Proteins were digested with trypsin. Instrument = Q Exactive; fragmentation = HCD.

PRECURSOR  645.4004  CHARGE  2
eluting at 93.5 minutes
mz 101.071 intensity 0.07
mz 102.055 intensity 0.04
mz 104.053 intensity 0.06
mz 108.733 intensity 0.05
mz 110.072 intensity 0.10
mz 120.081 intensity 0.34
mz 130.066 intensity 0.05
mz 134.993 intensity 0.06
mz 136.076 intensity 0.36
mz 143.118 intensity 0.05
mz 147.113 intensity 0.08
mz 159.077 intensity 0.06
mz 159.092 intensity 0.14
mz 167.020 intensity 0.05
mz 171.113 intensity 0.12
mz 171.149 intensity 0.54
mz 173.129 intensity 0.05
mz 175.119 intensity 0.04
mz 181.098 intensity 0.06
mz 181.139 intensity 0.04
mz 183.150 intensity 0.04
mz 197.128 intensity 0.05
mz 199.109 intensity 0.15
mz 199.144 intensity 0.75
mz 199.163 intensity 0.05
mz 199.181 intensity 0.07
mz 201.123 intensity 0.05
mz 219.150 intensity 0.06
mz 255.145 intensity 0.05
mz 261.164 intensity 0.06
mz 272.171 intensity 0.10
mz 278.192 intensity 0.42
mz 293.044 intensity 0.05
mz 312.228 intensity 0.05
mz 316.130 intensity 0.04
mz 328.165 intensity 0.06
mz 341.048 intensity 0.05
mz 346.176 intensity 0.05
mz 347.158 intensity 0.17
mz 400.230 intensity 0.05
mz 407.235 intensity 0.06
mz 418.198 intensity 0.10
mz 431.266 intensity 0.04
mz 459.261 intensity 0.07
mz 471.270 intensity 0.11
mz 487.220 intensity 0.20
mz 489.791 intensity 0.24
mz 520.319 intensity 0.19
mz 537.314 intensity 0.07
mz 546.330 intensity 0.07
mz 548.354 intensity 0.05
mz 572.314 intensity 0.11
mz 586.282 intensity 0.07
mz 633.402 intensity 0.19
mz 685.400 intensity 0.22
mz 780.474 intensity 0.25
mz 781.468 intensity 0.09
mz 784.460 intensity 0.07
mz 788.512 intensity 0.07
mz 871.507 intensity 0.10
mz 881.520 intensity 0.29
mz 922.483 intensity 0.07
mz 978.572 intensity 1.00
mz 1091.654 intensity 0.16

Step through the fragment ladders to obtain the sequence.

The uncharged mass of the precursor at m/z 645.4004 (2+) is 1288.786 Da.

Reading the y ions from the C-terminus, with water plus a proton (19.018) as the start:
y1 181.139: +162.121 = R(+6.02)
y2 278.192: +97.053 = P
y3 407.235: +129.043 = E
y4 520.319: +113.084 = L/I
y5 633.402: +113.083 = L/I
y6 780.474: +147.072 = F
y7 881.520: +101.046 = T
y8 978.572: +97.052 = P
y9 1091.654: +113.082 = L/I
MH+ - last y ion: 198.14 = tentatively V + V

b ions: N-terminus first, starting mass one proton (1.007):
b2 199.144: +198.137 = tentatively V + V
b3 312.228: +113.084 = L/I

The steps fix <198.137>LPTFLLEPR[Label:13C(6)], where a mass stands for residues that they leave open. Mass does not tell L from I, so L stands for either.

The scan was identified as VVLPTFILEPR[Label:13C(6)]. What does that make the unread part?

VV accounts for the 198.137 gap (calc. 198.137).
Calculated mass 1288.785 Da; observed 1288.786 Da.

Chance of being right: 0.99
Ions assigned:
978.572,y8
199.144,b2
171.149,a2
278.192,y2
120.081,Imm-F
881.520,y7
780.474,y6
489.791,y8(2+)
633.402,y5
520.319,y4
1091.654,y9
199.109,int. PT
171.113,int. PT-CO
459.261,int. LPTF
546.330,y9(2+)
261.164,y2-NH3
407.235,y3
181.098,int. PT-H2O
328.165,int. PTF-H2O
346.176,int. PTF
312.228,b3
181.139,y1
102.055,Imm-E